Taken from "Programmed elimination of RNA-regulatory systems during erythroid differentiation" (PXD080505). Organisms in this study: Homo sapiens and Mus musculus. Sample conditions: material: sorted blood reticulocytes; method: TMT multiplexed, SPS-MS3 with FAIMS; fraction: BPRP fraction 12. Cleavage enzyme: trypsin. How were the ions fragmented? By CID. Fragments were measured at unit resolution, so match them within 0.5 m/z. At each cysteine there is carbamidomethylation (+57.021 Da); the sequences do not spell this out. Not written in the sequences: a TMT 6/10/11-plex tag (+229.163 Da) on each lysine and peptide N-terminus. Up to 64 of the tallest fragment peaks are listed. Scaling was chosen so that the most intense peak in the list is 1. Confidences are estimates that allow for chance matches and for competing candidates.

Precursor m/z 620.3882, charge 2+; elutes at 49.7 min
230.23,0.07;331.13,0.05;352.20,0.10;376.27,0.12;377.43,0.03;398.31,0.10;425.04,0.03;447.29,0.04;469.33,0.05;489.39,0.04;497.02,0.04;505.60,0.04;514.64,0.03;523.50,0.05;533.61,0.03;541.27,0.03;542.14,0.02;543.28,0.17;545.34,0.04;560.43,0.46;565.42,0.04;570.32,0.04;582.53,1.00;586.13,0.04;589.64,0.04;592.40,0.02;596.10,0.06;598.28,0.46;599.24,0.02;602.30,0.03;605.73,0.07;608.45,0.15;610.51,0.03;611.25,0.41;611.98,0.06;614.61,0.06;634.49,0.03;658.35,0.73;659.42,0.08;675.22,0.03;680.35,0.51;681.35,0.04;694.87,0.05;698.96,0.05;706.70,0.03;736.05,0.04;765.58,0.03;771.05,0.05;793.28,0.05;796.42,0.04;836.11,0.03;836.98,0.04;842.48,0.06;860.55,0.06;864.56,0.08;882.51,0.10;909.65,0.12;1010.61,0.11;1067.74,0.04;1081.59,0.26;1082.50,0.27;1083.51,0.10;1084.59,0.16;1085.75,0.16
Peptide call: none found